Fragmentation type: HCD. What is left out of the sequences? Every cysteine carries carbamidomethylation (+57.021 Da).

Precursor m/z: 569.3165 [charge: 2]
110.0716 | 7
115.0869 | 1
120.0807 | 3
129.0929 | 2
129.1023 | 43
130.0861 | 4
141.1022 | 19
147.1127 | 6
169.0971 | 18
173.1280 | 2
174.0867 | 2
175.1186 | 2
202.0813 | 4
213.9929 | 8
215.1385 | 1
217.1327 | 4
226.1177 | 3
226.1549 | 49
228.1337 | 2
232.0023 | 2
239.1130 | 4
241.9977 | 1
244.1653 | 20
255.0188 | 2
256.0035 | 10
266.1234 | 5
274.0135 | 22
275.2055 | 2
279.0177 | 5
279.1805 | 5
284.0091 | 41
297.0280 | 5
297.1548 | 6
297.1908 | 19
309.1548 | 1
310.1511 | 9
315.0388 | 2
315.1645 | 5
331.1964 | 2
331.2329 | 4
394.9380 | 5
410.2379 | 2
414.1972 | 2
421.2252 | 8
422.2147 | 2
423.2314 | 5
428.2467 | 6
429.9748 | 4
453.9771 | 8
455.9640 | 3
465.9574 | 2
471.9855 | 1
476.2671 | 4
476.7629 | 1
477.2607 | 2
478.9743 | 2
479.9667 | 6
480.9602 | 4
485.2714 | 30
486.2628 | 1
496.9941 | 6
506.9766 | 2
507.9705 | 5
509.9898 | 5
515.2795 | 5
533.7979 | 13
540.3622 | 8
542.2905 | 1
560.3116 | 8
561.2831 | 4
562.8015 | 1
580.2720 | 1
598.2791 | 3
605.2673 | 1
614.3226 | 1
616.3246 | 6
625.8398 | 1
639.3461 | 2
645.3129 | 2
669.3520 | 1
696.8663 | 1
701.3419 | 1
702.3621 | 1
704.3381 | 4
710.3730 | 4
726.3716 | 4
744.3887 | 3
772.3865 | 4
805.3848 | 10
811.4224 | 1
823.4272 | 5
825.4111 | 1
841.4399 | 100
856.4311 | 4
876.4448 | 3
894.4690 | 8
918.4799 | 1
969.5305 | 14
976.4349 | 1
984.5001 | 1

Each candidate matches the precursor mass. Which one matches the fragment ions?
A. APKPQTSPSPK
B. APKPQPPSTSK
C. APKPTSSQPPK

The answer is APKPQTSPSPK, option A.

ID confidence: secure, 99%
Fragment matches:
129.1023 y1-H2O
130.0861 y1-NH3
141.1022 a2
147.1127 y1
169.0971 b2
226.1177 int PQ
226.1549 y2-H2O
244.1653 y2
279.1805 b3-H2O
297.1908 b3
331.1964 y3
410.2379 y4-H2O
414.1972 int PQTS
421.2252 y8++
428.2467 y4
476.2671 y9-H2O++
476.7629 y9-NH3++
485.2714 y9++
515.2795 y5
533.7979 y10++
560.3116 precursor-H2O++
598.2791 int PQTSPS
616.3246 y6
639.3461 int PKPQTS
710.3730 b7
726.3716 y7-H2O
744.3887 y7
823.4272 y8-H2O
841.4399 y8
876.4448 b9-H2O
894.4690 b9
969.5305 y9